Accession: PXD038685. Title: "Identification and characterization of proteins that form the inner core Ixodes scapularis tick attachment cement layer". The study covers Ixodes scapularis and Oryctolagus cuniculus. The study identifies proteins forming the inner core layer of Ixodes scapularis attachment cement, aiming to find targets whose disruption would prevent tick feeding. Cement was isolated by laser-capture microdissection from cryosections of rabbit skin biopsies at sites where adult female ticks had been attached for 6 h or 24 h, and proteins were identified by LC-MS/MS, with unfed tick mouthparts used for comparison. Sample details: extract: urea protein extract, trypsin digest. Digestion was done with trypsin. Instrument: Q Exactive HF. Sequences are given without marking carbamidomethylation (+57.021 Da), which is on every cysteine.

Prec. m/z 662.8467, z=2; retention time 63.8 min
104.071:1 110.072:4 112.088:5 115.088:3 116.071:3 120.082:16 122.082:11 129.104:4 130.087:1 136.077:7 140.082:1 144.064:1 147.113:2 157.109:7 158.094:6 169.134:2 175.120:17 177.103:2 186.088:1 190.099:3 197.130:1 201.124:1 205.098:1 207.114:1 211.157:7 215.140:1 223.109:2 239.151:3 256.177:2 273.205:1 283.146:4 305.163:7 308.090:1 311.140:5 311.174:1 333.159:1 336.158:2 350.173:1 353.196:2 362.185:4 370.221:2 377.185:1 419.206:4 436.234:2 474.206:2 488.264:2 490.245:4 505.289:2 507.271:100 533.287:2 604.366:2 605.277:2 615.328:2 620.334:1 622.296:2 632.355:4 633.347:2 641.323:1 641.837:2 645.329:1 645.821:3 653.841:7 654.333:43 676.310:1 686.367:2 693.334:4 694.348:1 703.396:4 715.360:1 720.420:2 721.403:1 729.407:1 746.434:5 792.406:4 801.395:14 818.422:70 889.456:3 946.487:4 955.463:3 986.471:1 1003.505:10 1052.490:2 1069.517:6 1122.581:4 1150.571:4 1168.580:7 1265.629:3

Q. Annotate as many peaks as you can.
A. 175.120 -> y1, 436.234 -> y4, 507.271 -> y5, 622.296 -> y6, 693.334 -> y7, 792.406 -> y8, 955.463 -> y9, 1069.517 -> y10, 1168.580 -> y11, 256.177 -> b2, 370.221 -> b3, 533.287 -> b4, 632.355 -> b5, 703.396 -> b6, 818.422 -> b7, 889.456 -> b8, 946.487 -> b9, 1003.505 -> b10, 1150.571 -> b11, 157.109 -> y1-H2O, 158.094 -> y1-NH3, 305.163 -> y2-NH3, 362.185 -> y3-NH3, 419.206 -> y4-NH3, 490.245 -> y5-NH3, 605.277 -> y6-NH3, 676.310 -> y7-NH3, 1052.490 -> y10-NH3, 239.151 -> b2-NH3, 353.196 -> b3-NH3, 615.328 -> b5-NH3, 686.367 -> b6-NH3, 801.395 -> b7-NH3, 986.471 -> b10-NH3, 505.289 -> a4, 1122.581 -> a11, 653.841 -> prec-H2O(2+), 654.333 -> prec-NH3(2+), 177.103 -> internal GF-CO, 186.088 -> internal AGG, 205.098 -> internal GF, 333.159 -> internal AGGF, 377.185 -> internal VNY, 112.088 -> R-NH3 immonium, 120.082 -> F immonium, 136.077 -> Y immonium

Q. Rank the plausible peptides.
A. RVNYVADAGGFR
Est. probability: 99%

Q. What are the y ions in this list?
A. y1, y4, y5, y6, y7, y8, y9, y10 and y11.

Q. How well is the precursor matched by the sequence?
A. The error is +7.9 ppm relative to the theoretical m/z of 662.8415.